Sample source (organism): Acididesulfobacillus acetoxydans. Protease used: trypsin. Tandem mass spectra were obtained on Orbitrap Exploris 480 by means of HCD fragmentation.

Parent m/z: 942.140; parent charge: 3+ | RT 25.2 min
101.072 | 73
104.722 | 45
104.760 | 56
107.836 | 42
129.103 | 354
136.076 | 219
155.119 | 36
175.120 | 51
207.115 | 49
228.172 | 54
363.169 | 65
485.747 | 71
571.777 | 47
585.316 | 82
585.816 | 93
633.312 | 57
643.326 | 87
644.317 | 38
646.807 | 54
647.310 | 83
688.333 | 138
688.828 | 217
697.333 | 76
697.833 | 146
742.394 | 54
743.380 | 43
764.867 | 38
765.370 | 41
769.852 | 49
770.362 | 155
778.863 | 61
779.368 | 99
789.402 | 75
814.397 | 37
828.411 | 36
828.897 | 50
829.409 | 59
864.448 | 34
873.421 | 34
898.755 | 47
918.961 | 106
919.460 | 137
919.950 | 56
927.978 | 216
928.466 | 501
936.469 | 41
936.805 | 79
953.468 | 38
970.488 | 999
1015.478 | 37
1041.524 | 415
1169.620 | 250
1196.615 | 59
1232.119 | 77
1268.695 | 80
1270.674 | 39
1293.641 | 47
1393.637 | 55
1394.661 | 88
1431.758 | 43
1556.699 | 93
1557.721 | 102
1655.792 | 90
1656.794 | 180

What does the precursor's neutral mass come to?
From (m/z − 1.00728) × 3 we get 2823.398 Da.

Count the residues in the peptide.
Number of residues: 24.

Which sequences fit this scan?
YAQAQARPENYTYVKAPMVGTFYR
Chance of being right: 0.99

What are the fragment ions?
* 101.072 = Q immonium
* 136.076 = Y immonium
* 175.120 = y1
* 207.115 = a2
* 228.172 = int(VK)
* 363.169 = b3
* 485.747 = y8^2
* 585.316 = y10^2
* 585.816 = y10^2+i
* 633.312 = b6
* 643.326 = y5
* 646.807 = b11^2
* 647.310 = b11^2+i
* 688.333 = b12-H2O^2
* 688.828 = b12-NH3^2
* 697.333 = b12^2
* 742.394 = y6
* 769.852 = b13-H2O^2
* 770.362 = b13-NH3^2
* 778.863 = b13^2
* 779.368 = b13^2+i
* 789.402 = b7
* 828.411 = b14^2
* 873.421 = y7
* 918.961 = b16-H2O^2
* 919.460 = b16-NH3^2
* 927.978 = b16^2
* 936.469 = precursor-NH3^3
* 936.805 = precursor-NH3^3+i
* 953.468 = y8-NH3
* 970.488 = y8
* 1041.524 = y9
* 1169.620 = y10
* 1268.695 = y11
* 1393.637 = b12
* 1431.758 = y12
* 1556.699 = b13
* 1655.792 = b14